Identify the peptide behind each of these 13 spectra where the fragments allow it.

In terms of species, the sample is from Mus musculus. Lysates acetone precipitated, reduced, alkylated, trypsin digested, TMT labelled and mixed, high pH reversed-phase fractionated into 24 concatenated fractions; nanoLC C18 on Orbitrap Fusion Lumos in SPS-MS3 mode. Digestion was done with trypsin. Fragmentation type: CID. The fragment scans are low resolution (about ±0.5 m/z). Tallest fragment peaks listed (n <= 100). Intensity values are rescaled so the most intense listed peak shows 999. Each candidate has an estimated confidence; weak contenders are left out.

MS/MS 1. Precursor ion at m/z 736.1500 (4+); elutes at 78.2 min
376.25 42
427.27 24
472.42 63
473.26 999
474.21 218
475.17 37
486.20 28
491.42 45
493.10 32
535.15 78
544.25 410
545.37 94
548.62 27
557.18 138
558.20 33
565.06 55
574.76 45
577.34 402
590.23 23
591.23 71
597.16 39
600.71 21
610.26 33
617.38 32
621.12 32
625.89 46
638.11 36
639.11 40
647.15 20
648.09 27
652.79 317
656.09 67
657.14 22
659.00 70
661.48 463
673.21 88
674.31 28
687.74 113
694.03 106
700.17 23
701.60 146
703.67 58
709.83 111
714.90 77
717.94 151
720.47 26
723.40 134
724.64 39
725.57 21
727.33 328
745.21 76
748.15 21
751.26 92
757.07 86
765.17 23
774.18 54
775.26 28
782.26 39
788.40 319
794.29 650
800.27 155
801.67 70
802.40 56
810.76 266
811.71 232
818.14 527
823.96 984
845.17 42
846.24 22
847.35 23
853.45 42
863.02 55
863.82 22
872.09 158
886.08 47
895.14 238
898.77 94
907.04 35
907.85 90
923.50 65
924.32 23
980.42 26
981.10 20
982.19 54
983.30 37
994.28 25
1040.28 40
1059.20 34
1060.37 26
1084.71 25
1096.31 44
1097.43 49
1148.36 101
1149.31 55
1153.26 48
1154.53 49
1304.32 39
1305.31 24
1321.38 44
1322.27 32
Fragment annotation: {"376.25": "y1 +K(+229.16)", "473.26": "y2 +P", "544.25": "y3 +A", "673.21": "y4 +E", "810.76": "y15²⁺", "895.14": "y17²⁺ +PA", "486.20": "b3 +(+229.16)-QGA", "557.18": "b4 +A", "782.26": "b6 +PQ", "853.45": "b7 +A", "577.34": "b10²⁺ +ENG", "661.48": "b12²⁺ +PA", "709.83": "b13²⁺ +P", "872.09": "b17²⁺", "907.85": "b18²⁺ +A", "474.21": "y2 isotope", "545.37": "y3 isotope", "558.20": "b4 isotope", "674.31": "y4 isotope"}
Interpretation: (+229.16)-QGAAPQAENGPAPGPAVAPSVATEAPK(+229.16) - near certain
Order taken from the database: Q1-A3, P5-Q6, E8-G10, P11-A12, G14-V17, P19-T23

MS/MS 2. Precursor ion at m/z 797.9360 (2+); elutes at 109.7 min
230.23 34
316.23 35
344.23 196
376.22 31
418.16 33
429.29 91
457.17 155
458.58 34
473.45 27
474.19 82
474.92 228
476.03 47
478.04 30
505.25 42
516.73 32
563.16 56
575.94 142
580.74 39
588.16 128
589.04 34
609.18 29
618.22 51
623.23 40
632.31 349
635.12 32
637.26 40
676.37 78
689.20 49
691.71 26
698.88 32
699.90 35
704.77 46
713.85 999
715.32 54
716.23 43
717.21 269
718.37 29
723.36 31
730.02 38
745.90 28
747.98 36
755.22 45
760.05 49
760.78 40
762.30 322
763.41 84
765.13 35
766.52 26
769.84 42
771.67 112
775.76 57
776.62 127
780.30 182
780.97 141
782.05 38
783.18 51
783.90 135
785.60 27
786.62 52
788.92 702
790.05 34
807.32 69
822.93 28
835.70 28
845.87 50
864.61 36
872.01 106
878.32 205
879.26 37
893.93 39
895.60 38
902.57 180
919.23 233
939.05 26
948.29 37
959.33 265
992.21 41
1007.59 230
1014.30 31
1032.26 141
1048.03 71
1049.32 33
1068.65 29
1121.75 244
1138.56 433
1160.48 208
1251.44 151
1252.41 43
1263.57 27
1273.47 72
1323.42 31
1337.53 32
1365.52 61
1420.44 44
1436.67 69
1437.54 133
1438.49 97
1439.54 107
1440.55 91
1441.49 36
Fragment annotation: {"563.16": "y4", "676.37": "y5 +L", "807.32": "y6 +M", "878.32": "y7 +A", "1007.59": "y8 +E", "1138.56": "y9 +M", "1251.44": "y10 +I", "344.23": "b1 +(+229.16)-N", "457.17": "b2 +I", "588.16": "b3 +M", "717.21": "b4 +E", "919.23": "b6 +AM", "1032.26": "b7 +L", "1160.48": "b8 +Q", "1273.47": "b9 +L", "418.16": "y3-NH3", "1014.30": "b7-H2O", "316.23": "a1", "429.29": "a2", "689.20": "a4", "788.92": "precursor-H2O²⁺", "589.04": "b3 isotope", "718.37": "b4 isotope", "879.26": "y7 isotope", "1252.41": "y10 isotope"}
Interpretation: (+229.16)-NIMEAMLQLFR - near certain
Order taken from the database: F10-R11

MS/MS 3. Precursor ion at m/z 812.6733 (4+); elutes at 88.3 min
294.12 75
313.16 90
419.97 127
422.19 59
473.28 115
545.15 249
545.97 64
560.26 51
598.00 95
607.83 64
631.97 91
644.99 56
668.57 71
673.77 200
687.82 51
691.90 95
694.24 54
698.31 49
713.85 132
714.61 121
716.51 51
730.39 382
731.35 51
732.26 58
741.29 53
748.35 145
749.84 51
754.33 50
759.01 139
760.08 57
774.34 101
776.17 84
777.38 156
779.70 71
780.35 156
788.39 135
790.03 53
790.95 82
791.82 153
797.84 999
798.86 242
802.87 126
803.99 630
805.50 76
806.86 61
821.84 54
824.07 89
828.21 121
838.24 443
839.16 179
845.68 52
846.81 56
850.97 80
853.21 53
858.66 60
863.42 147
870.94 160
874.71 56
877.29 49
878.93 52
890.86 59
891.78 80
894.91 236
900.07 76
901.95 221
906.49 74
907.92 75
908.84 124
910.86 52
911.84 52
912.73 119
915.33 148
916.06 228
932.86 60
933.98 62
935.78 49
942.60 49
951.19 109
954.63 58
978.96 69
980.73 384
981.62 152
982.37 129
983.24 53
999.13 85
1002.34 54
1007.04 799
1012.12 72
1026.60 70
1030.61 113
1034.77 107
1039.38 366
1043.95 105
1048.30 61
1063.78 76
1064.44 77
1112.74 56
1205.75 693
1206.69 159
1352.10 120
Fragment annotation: {"545.15": "y4", "741.29": "y6 +PV", "838.24": "y7 +P", "419.97": "y7²⁺", "894.91": "y13²⁺", "1043.95": "y16²⁺ +QGI", "730.39": "b11²⁺", "933.98": "b14²⁺ +YED", "1205.75": "b17²⁺ +GEK(+229.16)", "1352.10": "b20²⁺ +PPV", "802.87": "b12-H2O²⁺", "545.97": "y4 isotope", "839.16": "y7 isotope"}
Interpretation: (+229.16)-LELTC(+57.02)SDLQGIYEDGEK(+229.16)PPVPC(+57.02)LR - very likely
Order taken from the database: L1-L8, Q9-I11, Y12-D14, G15-K17, P19-V20, P21-R24

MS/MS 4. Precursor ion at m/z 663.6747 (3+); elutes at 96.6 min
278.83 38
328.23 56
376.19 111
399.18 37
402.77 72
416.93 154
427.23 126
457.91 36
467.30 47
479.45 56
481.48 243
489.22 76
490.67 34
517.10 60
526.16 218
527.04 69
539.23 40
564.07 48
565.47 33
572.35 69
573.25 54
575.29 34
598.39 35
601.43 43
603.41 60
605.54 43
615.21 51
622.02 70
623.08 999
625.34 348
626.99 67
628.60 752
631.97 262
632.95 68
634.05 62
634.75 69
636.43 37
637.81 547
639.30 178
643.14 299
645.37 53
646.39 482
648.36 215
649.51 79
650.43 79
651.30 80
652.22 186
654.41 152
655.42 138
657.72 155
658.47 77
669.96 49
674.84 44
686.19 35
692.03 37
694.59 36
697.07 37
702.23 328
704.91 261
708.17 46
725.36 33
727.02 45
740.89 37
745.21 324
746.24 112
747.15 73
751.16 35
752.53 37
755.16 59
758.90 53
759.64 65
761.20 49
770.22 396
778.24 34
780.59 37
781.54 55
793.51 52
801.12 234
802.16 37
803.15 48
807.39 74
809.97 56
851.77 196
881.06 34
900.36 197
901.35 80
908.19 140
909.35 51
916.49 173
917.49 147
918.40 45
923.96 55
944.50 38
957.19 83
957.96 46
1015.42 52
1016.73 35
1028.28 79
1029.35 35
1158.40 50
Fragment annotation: {"745.21": "y5", "416.93": "b5²⁺", "481.48": "b6²⁺ +E", "623.08": "b9²⁺ +APD", "770.22": "b11²⁺ +YM", "908.19": "b13²⁺ +YL", "851.77": "b12²⁺ or y13²⁺", "657.72": "precursor-H2O³⁺", "746.24": "y5 isotope"}
Interpretation: (+229.16)-GLRFEEAPDYMYLR - near certain
Order taken from the database: G1-E5, A7-D9, Y10-M11, Y12-L13

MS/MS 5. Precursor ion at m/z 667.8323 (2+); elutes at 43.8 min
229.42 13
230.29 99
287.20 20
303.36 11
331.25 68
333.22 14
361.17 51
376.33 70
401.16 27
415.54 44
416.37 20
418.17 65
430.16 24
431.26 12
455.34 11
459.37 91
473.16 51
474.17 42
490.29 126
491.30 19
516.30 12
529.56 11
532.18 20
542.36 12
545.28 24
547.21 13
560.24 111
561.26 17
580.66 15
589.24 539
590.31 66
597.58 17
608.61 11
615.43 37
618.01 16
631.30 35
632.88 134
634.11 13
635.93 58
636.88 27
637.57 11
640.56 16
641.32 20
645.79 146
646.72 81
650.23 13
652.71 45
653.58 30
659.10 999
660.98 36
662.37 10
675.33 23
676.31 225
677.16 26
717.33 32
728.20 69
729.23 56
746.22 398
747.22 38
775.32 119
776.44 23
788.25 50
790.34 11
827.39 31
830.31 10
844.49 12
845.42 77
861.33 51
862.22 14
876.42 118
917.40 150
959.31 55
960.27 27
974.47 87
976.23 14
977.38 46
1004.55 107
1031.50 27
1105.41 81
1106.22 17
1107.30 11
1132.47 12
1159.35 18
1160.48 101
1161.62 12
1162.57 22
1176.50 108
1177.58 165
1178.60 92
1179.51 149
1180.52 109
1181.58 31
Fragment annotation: {"418.17": "y3 +NER", "746.22": "y6 +QAE", "861.33": "y7 +D", "974.47": "y8 +L", "361.17": "b1 +(+229.16)-M", "589.24": "b3 +LD", "717.33": "b4 +Q", "788.25": "b5 +A", "917.40": "b6 +E", "1031.50": "b7 +N", "1160.48": "b8 +E", "401.16": "y3-NH3", "728.20": "y6-H2O", "659.10": "precursor-H2O²⁺", "590.31": "b3 isotope", "747.22": "y6 isotope", "862.22": "y7 isotope", "1161.62": "b8 isotope"}
Interpretation: (+229.16)-MLDQAENER - near certain
Order taken from the database: none

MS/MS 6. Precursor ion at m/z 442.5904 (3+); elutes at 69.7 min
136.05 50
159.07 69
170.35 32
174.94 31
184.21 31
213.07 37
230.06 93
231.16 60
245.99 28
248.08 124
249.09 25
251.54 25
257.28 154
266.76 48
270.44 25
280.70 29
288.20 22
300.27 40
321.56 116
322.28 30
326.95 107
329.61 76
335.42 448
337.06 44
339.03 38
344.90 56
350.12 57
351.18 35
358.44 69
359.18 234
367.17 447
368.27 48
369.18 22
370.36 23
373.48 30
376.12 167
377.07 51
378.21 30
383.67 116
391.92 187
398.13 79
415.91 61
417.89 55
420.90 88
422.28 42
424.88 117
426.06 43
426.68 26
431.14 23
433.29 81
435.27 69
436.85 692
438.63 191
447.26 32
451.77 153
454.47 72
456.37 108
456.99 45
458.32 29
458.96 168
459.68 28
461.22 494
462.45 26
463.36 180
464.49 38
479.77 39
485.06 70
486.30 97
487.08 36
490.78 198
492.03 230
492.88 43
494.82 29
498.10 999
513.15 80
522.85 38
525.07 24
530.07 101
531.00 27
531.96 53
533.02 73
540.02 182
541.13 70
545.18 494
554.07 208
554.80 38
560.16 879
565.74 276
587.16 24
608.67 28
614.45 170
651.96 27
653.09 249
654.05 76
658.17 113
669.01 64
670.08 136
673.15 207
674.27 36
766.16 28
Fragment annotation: {"174.94": "y1 +R", "540.02": "y4 +DHL", "653.09": "y5 +I", "326.95": "y5²⁺", "766.16": "y6 +L", "383.67": "y6²⁺", "433.29": "y7²⁺ +V", "513.15": "y8²⁺ +C(+57.02)", "461.22": "b2 +(+229.16)-AC(+57.02)", "560.16": "b3 +V", "673.15": "b4 +L", "541.13": "y4 isotope", "654.05": "y5 isotope", "674.27": "b4 isotope"}
Interpretation: (+229.16)-AC(+57.02)VLIDHLR - near certain
Order taken from the database: D6-L8

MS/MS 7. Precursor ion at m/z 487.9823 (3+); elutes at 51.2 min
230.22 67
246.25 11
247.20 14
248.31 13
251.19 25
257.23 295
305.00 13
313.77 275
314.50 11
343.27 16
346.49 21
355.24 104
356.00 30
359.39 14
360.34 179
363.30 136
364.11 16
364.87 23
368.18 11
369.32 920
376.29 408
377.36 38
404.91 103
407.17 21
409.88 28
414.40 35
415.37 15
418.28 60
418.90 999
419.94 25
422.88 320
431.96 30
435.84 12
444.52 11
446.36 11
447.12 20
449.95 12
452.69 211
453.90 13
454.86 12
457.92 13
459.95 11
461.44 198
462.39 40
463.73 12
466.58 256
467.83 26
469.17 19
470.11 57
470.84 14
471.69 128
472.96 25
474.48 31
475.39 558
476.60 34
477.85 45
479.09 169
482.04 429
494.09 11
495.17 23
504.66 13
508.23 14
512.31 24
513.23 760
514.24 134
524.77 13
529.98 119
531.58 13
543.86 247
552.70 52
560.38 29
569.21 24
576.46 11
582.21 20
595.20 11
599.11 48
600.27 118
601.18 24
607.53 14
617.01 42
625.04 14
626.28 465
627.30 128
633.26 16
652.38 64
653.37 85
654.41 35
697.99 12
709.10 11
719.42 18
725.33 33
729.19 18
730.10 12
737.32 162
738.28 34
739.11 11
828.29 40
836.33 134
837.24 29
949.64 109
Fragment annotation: {"376.29": "y1 +K(+229.16)", "737.32": "y4 +MMV", "369.32": "y4²⁺", "836.33": "y5 +V", "418.90": "y5²⁺", "949.64": "y6 +I", "560.38": "y8²⁺ +GI", "513.23": "b3 +(+229.16)-LGI", "257.23": "b3²⁺", "626.28": "b4 +I", "313.77": "b4²⁺", "725.33": "b5 +V", "363.30": "b5²⁺", "543.86": "b8²⁺ +MMV", "495.17": "b3-H2O", "475.39": "y2 or y6²⁺", "482.04": "precursor-H2O³⁺", "377.36": "y1 isotope", "514.24": "b3 isotope", "627.30": "b4 isotope", "738.28": "y4 isotope", "837.24": "y5 isotope"}
Interpretation: (+229.16)-LGIIVMMVK(+229.16) - near certain
Order taken from the database: G2-I3, M6-V8

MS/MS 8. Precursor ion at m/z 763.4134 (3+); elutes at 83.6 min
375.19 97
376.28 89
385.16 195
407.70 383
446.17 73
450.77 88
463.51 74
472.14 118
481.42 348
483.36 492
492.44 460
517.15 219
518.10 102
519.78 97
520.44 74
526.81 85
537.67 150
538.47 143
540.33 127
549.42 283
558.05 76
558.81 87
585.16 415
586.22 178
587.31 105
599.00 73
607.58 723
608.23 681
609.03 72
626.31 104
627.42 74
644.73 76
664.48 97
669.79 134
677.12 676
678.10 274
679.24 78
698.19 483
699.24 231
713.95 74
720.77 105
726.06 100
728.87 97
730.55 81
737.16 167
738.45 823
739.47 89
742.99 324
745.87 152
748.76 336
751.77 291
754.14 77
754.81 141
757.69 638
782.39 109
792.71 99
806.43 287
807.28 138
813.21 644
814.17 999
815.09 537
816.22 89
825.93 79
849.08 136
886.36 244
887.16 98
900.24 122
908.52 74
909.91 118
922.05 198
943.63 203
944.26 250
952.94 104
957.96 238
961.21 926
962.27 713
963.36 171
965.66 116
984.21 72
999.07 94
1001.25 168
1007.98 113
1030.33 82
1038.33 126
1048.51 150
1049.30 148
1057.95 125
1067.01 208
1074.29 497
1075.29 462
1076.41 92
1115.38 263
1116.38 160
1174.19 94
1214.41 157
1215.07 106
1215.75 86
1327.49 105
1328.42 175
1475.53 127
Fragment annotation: {"446.17": "y4", "517.15": "y5 +A", "677.12": "y6 +C(+57.02)", "814.17": "y7 +H", "407.70": "y7²⁺", "961.21": "y8 +F", "1074.29": "y9 +I", "537.67": "y9²⁺", "644.73": "y11²⁺ +NV", "463.51": "y12³⁺ +T", "1475.53": "y13 +S", "738.45": "y13²⁺", "492.44": "y13³⁺", "472.14": "b2 +(+229.16)-EI", "585.16": "b3 +I", "698.19": "b4 +I", "813.21": "b5 +D", "1115.38": "b8 +STN", "558.05": "b8²⁺", "1214.41": "b9 +V", "607.58": "b9²⁺", "1327.49": "b10 +I", "806.43": "b12²⁺ +FH", "886.36": "b13²⁺ +C(+57.02)", "922.05": "b14²⁺ +A", "1007.98": "b16²⁺ +AT", "944.26": "y8-NH3", "1048.51": "b17-H2O²⁺", "518.10": "y5 isotope", "586.22": "b3 isotope", "678.10": "y6 isotope", "699.24": "b4 isotope", "815.09": "y7 isotope", "962.27": "y8 isotope", "1116.38": "b8 isotope"}
Interpretation: (+229.16)-EIIIDSTNVIFHC(+57.02)AATVR - near certain
Order taken from the database: E1-I2, A15-T16, V17-R18

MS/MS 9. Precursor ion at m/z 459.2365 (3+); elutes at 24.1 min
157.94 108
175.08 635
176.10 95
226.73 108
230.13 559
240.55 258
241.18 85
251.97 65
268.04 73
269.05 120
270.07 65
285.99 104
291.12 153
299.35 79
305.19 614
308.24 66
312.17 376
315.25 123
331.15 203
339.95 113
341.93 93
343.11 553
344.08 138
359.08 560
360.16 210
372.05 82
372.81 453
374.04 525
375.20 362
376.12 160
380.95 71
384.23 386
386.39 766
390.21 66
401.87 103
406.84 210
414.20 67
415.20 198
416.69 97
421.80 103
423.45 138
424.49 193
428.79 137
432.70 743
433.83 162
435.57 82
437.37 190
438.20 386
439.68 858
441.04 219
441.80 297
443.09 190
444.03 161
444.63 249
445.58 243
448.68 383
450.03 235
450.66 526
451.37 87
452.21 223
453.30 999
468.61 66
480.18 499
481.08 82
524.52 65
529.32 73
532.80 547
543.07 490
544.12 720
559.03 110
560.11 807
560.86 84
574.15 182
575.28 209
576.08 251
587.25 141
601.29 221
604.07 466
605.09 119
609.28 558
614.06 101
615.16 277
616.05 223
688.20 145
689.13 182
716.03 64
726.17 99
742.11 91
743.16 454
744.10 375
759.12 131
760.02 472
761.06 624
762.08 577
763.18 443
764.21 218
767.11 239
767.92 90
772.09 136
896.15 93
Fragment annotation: {"175.08": "y1 +R", "312.17": "y2 +H", "441.04": "y3 +E", "604.07": "y4 +Y", "384.23": "y5²⁺ +Y", "448.68": "y6²⁺ +E", "299.35": "y6³⁺", "343.11": "b1 +(+229.16)-I", "480.18": "b2 +H", "240.55": "b2²⁺", "609.28": "b3 +E", "305.19": "b3²⁺", "468.61": "b5²⁺ +YY", "532.80": "b6²⁺ +E", "601.29": "b7²⁺ +H", "157.94": "y1-NH3", "452.21": "a2", "453.30": "precursor-H2O³⁺", "481.08": "b2 isotope", "605.09": "y4 isotope"}
Interpretation: (+229.16)-IHEYYEHR - near certain
Order taken from the database: none

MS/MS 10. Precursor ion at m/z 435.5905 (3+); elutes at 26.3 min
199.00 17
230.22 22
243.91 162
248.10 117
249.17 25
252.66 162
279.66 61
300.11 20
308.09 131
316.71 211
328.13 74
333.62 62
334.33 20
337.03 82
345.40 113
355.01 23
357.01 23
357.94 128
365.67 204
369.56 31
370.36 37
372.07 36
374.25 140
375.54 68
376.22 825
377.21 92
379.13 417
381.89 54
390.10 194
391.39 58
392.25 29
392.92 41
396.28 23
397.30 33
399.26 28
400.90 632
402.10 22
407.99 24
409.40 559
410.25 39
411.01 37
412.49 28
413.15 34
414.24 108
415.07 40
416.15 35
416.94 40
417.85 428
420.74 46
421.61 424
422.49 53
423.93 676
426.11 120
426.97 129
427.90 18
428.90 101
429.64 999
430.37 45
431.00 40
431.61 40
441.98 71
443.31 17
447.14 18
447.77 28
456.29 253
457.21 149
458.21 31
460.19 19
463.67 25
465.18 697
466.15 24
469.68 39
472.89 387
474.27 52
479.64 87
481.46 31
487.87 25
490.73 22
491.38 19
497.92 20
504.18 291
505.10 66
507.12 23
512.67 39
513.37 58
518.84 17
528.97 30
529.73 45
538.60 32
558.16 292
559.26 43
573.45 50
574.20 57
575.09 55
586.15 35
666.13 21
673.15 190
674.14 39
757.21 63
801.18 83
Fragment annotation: {"376.22": "y1 +K(+229.16)", "504.18": "y2 +Q", "252.66": "y2²⁺", "316.71": "y3²⁺ +Q", "374.25": "y4²⁺ +D", "558.16": "b3 +(+229.16)-NIT", "673.15": "b4 +D", "337.03": "b4²⁺", "801.18": "b5 +Q", "400.90": "b5²⁺", "465.18": "b6²⁺ +Q", "456.29": "b6-H2O²⁺", "429.64": "precursor-H2O³⁺", "377.21": "y1 isotope", "505.10": "y2 isotope", "559.26": "b3 isotope", "674.14": "b4 isotope"}
Interpretation: (+229.16)-NITDQQK(+229.16) - very likely
Order taken from the database: N1-T3

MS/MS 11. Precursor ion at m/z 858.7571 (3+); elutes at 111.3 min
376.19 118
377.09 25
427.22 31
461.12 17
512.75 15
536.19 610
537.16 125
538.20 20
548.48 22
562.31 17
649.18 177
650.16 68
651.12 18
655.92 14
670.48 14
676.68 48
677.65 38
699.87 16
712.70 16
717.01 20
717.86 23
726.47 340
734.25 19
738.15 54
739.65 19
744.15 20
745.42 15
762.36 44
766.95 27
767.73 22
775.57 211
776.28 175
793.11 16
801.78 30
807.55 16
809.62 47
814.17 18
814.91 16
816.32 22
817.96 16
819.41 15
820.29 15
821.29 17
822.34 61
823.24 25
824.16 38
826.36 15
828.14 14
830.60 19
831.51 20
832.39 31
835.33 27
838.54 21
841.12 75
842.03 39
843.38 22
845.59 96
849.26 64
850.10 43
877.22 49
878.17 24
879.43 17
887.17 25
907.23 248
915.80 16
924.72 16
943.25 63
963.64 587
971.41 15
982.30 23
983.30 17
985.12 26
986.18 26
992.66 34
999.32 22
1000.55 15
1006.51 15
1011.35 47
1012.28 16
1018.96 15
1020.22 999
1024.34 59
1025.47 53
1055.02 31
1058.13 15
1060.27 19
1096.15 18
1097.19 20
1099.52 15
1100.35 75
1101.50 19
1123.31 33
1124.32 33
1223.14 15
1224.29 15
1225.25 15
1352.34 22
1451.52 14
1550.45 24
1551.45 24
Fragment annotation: {"376.19": "y1 +K(+229.16)", "536.19": "y2 +C(+57.02)", "649.18": "y3 +I", "762.36": "y4 +L", "877.22": "y5 +D", "1024.34": "y6 +F", "1352.34": "b10", "676.68": "b10²⁺", "726.47": "b11²⁺ +V", "1550.45": "b12 +V", "775.57": "b12²⁺", "849.26": "b13²⁺ +F", "907.23": "b14²⁺ +D", "963.64": "b15²⁺ +L", "1020.22": "b16²⁺ +I", "377.09": "y1 isotope", "537.16": "y2 isotope", "650.16": "y3 isotope", "878.17": "y5 isotope", "1551.45": "b12 isotope"}
Interpretation: (+229.16)-ASS(+79.97)PDDDVQQVVFDLIC(+57.02)K(+229.16) - toss-up or (+229.16)-AS(+79.97)SPDDDVQQVVFDLIC(+57.02)K(+229.16) - long shot
Too few site-determining ions to place the modification firmly.

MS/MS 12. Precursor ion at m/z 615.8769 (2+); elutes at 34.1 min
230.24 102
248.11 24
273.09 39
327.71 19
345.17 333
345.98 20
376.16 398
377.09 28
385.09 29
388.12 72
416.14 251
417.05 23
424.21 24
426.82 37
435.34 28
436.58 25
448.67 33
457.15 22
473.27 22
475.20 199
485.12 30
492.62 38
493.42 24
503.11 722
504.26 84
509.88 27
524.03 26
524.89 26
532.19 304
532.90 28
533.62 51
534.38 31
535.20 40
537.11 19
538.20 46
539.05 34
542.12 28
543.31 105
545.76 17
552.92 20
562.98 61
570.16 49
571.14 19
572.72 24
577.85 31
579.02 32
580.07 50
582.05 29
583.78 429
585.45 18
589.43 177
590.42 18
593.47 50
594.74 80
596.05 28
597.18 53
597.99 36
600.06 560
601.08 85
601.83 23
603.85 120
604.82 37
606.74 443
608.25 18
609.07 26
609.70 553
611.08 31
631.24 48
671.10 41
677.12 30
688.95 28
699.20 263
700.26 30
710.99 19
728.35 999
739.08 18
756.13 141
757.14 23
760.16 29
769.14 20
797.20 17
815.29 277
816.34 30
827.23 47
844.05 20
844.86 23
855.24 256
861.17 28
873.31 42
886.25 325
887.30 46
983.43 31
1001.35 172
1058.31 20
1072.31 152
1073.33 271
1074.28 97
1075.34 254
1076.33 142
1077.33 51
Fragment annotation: {"376.16": "y1 +K(+229.16)", "532.19": "y3 +GV", "631.24": "y4 +V", "728.35": "y5 +P", "815.29": "y6 +S", "886.25": "y7 +A", "345.17": "b1 +(+229.16)-D", "416.14": "b2 +A", "503.11": "b3 +S", "600.06": "b4 +P", "699.20": "b5 +V", "756.13": "b6 +G", "855.24": "b7 +V", "457.15": "y2-H2O", "485.12": "b3-H2O", "582.05": "b4-H2O", "388.12": "a2", "475.20": "y2 or a3", "606.74": "precursor-H2O²⁺", "377.09": "y1 isotope", "417.05": "b2 isotope", "504.26": "b3 isotope", "601.08": "b4 isotope", "700.26": "b5 isotope", "757.14": "b6 isotope", "816.34": "y6 isotope", "887.30": "y7 isotope"}
Interpretation: (+229.16)-DASPVGVK(+229.16) - near certain
Order taken from the database: none

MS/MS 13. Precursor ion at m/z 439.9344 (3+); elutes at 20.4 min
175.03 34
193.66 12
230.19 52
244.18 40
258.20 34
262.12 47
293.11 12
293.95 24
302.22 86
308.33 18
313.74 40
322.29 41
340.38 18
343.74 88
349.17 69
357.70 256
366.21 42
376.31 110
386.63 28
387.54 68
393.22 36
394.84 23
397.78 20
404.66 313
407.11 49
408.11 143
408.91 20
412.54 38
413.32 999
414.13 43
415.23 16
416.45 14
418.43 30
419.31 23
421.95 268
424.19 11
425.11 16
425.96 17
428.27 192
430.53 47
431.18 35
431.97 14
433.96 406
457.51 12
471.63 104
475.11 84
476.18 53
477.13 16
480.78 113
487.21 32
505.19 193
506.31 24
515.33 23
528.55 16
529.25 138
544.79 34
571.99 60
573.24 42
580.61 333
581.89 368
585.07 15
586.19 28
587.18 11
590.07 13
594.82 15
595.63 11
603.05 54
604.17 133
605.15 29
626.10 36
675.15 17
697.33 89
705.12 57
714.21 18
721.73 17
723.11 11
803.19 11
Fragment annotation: {"376.31": "y1 +K(+229.16)", "505.19": "y2 +E", "604.17": "y3 +V", "515.33": "b2 +(+229.16)-RE", "357.70": "b4²⁺ +QA", "407.11": "b5²⁺ +V", "471.63": "b6²⁺ +E", "697.33": "b4-NH3", "433.96": "precursor-H2O³⁺", "506.31": "y2 isotope", "605.15": "y3 isotope"}
Interpretation: (+229.16)-REQAVEK(+229.16) - near certain
Order taken from the database: R1-E2, Q3-A4